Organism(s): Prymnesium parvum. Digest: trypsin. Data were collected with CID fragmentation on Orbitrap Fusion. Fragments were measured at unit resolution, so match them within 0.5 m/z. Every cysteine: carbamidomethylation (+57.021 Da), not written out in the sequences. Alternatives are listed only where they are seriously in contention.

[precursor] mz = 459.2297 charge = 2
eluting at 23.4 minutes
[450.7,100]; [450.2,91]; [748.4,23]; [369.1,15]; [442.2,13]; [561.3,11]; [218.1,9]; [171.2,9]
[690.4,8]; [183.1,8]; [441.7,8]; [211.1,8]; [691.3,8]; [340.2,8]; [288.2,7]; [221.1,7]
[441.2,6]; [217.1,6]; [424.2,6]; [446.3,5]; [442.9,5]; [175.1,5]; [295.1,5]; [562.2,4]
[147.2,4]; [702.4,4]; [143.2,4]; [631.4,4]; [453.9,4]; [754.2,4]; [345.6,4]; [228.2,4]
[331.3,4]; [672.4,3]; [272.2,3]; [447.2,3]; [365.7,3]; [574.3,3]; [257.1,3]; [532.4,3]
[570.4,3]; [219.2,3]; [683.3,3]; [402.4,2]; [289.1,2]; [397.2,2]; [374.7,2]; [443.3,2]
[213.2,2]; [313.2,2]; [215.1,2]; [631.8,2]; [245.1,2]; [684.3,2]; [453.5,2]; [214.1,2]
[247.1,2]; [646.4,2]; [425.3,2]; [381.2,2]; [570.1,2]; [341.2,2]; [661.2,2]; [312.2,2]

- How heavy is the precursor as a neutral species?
  Neutral mass = 2 × (m/z − 1.00728) = 916.445 Da.

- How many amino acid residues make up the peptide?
  The peptide has 8 residues.

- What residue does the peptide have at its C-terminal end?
  K = lysine.

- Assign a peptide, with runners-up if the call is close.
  {"QVEDDIAK": "99%"}

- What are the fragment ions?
  147.2,y1
211.1,b2-NH3
218.1,y2
228.2,b2
331.3,y3
340.2,b3-NH3
446.3,y4
450.2,p-H2O²⁺
561.3,y5
562.2,y5 isotope
683.3,b6-NH3
690.4,y6